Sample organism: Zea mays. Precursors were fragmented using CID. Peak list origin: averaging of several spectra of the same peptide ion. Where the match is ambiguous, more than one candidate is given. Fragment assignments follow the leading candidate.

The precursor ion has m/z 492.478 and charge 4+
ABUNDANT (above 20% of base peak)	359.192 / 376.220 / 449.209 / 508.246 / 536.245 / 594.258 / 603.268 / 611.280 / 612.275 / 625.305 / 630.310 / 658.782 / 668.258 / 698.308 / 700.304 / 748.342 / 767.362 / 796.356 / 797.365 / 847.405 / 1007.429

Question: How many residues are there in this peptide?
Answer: Its length is 16 residues.

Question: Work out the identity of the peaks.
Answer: 359.192 y3 +PSR, 611.280 y5 +HD, 748.342 y6 +H, 847.405 y7 +V, 1007.429 y8 +C[+57.0215], 603.268 y10^2 +PT, 376.220 b3 +VYL, 536.245 b4 +C[+57.0215], 594.258 y5-NH3, 658.782 y11-H2O^2, 508.246 a4

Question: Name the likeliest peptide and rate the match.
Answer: VYLC[+57.0215]PEPTC[+57.0215]VHHDPSR (0.99)

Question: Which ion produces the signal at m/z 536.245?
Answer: Ion b4 is the peak at m/z 536.245: the first 4 residues (VYLC), charge 1+.

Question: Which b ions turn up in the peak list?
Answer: b3 and b4.

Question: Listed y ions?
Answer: y3, y5, y6, y7, y8 and y10.